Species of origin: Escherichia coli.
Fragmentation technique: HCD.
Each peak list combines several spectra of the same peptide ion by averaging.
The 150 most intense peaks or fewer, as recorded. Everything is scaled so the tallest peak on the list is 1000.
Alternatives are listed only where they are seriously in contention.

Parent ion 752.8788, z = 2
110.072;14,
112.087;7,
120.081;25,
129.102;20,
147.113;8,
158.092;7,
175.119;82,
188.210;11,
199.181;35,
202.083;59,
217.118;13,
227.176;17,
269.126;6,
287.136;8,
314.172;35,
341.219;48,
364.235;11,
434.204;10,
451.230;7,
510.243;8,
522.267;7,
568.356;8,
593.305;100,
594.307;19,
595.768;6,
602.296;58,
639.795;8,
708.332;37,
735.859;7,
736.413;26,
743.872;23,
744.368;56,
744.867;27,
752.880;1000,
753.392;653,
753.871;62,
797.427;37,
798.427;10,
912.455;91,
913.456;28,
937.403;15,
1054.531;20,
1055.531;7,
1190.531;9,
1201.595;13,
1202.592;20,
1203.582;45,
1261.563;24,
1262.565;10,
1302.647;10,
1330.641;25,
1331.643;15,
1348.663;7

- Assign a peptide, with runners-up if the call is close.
  1. LIANRNDDAAFER (confidence 99%)

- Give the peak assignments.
  112.087 (imm. R-NH3), 120.081 (imm. F), 158.092 (y1-NH3), 175.119 (y1), 199.181 (a2), 227.176 (b2), 287.136 (y2-NH3), 434.204 (y3-NH3), 451.230 (y3), 522.267 (y4), 568.356 (b5), 593.305 (y5), 594.307 (y5 isotope), 595.768 (y10-NH3(2+)), 639.795 (y11(2+)), 708.332 (y6), 743.872 (precursor-H2O(2+)), 744.368 (precursor-NH3(2+)), 744.867 (precursor-NH3(2+) isotope), 752.880 (precursor(2+)), 753.392 (precursor(2+) isotope), 797.427 (b7), 798.427 (b7 isotope), 912.455 (b8), 913.456 (b8 isotope), 937.403 (y8), 1054.531 (b10), 1055.531 (b10 isotope), 1190.531 (y10-NH3), 1201.595 (b11), 1202.592 (b11 isotope), 1261.563 (y11-NH3), 1262.565 (y11-NH3 isotope), 1302.647 (a12), 1330.641 (b12), 1331.643 (b12 isotope)

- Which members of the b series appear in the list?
  b2, b5, b7, b8, b10, b11 and b12.